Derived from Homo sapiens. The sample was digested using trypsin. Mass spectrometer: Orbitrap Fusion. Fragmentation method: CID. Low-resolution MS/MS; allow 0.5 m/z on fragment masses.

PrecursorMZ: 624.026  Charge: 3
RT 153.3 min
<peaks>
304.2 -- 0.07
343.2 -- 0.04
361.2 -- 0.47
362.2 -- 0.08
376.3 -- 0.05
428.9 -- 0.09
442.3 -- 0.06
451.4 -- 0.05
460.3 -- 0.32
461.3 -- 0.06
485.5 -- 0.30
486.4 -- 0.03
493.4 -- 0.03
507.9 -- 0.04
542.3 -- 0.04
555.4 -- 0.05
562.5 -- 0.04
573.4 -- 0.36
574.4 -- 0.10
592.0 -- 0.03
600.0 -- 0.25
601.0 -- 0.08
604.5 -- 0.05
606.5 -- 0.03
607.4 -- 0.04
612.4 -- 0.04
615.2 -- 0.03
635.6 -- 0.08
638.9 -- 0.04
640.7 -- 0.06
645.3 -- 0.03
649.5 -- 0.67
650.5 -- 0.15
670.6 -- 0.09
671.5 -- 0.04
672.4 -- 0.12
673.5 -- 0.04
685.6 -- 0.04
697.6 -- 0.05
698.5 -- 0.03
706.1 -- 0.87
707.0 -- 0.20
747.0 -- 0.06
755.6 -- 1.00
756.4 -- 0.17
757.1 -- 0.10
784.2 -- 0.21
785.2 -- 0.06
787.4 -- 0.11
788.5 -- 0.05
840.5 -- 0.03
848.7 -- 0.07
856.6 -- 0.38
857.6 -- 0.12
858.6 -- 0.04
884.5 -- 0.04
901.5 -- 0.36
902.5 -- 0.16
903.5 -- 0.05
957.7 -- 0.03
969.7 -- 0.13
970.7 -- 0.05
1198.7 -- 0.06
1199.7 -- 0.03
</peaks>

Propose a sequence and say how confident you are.
[+229.1629]-VLIDWINDVLVGER, probability 99%

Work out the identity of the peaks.
755.6 = b11++, 706.1 = b10++, 649.5 = b9++, 361.2 = y3, 856.6 = b5, 573.4 = y5, 901.5 = y8, 460.3 = y4, 485.5 = b6++, 600.0 = b8++, 784.2 = b12++, 902.5 = y8 isotope, 969.7 = b6, 672.4 = y6, 857.6 = b5 isotope, 787.4 = y7, 574.4 = y5 isotope, 670.6 = b4, 428.9 = b5++, 362.2 = y3 isotope, 304.2 = y2, 848.7 = b13++, 461.3 = y4 isotope, 1198.7 = b8, 788.5 = y7 isotope, 970.7 = b6 isotope, 451.4 = y8++, 673.5 = y6 isotope, 507.9 = y9++, 343.2 = y3-H2O, 884.5 = y8-NH3, 542.3 = b7++, 671.5 = b4 isotope, 1199.7 = b8 isotope

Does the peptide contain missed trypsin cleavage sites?
No missed sites.

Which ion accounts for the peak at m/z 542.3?
m/z 542.3 is due to b7++, that is, the first 7 residues (VLIDWIN), charge 2+.

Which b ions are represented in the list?
b4, b5, b6, b7, b8, b9, b10, b11, b12 and b13.

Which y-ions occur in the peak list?
y2, y3, y4, y5, y6, y7, y8 and y9.